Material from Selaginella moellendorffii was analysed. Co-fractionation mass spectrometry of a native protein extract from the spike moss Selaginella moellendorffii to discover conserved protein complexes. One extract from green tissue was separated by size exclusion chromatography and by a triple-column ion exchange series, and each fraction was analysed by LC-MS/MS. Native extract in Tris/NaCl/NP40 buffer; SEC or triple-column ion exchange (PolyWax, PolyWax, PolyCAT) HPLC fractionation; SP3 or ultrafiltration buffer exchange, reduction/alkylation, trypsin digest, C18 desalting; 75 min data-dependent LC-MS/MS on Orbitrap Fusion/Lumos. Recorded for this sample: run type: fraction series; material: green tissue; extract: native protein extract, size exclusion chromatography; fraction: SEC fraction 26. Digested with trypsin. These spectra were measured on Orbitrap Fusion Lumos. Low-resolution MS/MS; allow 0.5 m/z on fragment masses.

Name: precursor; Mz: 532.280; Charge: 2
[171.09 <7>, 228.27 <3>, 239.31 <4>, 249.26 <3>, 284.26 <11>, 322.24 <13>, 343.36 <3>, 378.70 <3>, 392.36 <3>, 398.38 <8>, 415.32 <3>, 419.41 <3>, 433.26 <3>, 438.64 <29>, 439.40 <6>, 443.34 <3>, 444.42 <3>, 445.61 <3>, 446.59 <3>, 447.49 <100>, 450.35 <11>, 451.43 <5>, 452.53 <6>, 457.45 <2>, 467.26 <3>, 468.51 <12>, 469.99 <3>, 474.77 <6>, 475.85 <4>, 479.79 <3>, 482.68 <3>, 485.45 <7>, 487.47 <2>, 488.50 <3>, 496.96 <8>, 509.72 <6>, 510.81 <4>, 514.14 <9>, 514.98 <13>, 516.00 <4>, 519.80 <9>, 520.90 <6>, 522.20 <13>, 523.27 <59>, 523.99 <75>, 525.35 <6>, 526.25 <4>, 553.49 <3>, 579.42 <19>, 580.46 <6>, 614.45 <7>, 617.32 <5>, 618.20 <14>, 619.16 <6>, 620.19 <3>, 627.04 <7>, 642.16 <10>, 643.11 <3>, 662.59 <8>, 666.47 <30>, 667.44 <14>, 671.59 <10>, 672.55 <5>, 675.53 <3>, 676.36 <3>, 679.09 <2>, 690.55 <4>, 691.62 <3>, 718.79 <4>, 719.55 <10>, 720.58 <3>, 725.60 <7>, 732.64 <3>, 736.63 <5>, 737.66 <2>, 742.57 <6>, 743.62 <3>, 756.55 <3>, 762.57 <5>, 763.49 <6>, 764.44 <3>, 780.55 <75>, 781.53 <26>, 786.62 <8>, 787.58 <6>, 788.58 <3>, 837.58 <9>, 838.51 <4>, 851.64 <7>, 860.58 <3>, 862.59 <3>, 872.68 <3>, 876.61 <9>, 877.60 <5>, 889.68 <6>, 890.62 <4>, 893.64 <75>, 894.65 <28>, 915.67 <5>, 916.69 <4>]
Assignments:
- 322.24: y2
- 450.35: y3
- 579.42: y4
- 666.47: y5
- 780.55: y6
- 893.64: y7
- 447.49: y7^2+
- 284.26: b3
- 398.38: b4
- 485.45: b5
- 614.45: b6
- 742.57: b7
- 889.68: b8
- 876.61: y7-17
- 468.51: b5-17
- 523.27: precursor-18^2+
- 580.46: y4 isotope
- 667.44: y5 isotope
- 743.62: b7 isotope
- 781.53: y6 isotope
- 877.60: y7-17 isotope
- 890.62: b8 isotope
- 894.65: y7 isotope
Peptide call: AVLNSEQFR (prob. 99%)
Modifications: none | Molecular formula: C46H74N14O15 | Theoretical neutral mass: 1062.5458 Da